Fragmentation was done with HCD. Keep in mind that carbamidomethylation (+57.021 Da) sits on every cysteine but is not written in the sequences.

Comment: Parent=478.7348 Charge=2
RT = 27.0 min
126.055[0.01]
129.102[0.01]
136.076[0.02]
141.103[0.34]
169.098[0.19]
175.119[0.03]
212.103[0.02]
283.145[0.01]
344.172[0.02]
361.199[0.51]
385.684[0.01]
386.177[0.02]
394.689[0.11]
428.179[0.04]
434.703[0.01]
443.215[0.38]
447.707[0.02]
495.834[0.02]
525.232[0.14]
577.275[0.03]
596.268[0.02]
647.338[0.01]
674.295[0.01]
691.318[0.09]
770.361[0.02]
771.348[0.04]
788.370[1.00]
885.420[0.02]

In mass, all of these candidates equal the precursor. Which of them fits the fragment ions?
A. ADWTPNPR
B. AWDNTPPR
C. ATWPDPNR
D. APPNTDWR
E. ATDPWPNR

Option D: APPNTDWR. Tally of matched b and y ions: 3 for A, 3 for B, 3 for C, 10 for D and 3 for E.

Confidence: 99%
Assigned peaks: 175.119 -> y1, 361.199 -> y2, 577.275 -> y4, 691.318 -> y5, 788.370 -> y6, 394.689 -> y6 2+, 885.420 -> y7, 443.215 -> y7 2+, 169.098 -> b2, 596.268 -> b6, 344.172 -> y2-NH3, 674.295 -> y5-NH3, 770.361 -> y6-H2O, 771.348 -> y6-NH3, 385.684 -> y6-H2O 2+, 386.177 -> y6-NH3 2+, 434.703 -> y7-NH3 2+, 141.103 -> a2, 212.103 -> int PN, 428.179 -> int PNTD, 525.232 -> int PPNTD